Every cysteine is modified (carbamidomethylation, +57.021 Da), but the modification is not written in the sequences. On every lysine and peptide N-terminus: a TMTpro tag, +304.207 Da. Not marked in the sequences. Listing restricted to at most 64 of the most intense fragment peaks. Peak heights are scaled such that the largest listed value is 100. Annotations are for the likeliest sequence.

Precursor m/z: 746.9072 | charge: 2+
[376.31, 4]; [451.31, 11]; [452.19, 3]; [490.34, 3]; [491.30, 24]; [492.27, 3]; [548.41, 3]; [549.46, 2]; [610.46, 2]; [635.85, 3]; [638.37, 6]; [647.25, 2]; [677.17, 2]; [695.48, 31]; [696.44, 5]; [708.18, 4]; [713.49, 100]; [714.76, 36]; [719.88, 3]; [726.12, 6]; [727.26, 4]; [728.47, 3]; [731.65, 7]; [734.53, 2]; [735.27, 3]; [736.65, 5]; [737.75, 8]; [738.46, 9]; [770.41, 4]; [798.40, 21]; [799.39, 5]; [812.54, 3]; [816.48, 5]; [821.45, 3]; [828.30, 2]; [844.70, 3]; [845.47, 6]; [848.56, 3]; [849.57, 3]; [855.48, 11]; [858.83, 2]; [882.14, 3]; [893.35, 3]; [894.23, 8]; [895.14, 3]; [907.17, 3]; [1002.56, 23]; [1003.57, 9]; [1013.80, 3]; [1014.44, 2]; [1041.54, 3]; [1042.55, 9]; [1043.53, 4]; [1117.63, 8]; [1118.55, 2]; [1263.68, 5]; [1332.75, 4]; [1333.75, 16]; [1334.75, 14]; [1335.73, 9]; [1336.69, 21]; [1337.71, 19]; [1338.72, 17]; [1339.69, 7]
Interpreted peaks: y1 +K = 451.31 | y3 +PF = 695.48 | y4 +C = 855.48 | y5 +F = 1002.56 | y6 +D = 1117.63 | b1 +A = 376.31 | b2 +D = 491.30 | b3 +F = 638.37 | b4 +C = 798.40 | b6 +PF = 1042.55 | a3 = 610.46 | a4 = 770.41 | y1 iso1 = 452.19 | b2 iso1 = 492.27 | y3 iso1 = 696.44 | b4 iso1 = 799.39 | y5 iso1 = 1003.57 | b6 iso1 = 1043.53 | y6 iso1 = 1118.55
Call: ADFCPFK - firm
Mods: only the fixed ones
Molecular formula: C57[13C]14H107N11[15N]4O17S
From protein: A-kinase anchor protein 13 (AKAP13, Q12802)
Position in protein: 729-735
Species: Homo sapiens
Neutral mass: 1491.800 Da

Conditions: The sample was sourced from Homo sapiens. Experimental condition: strain: HEK293A; material: cells; extract: streptavidin pulldown of biotinylated proteins; multiplexed conditions: Galphaq(Q209L)-TurboID, Galphaq(wild type)-TurboID, TurboID-CaaX control. The protease used was trypsin. Fragment spectra were generated by CID and measured on Orbitrap Fusion. The fragment scans are low resolution (about ±0.5 m/z).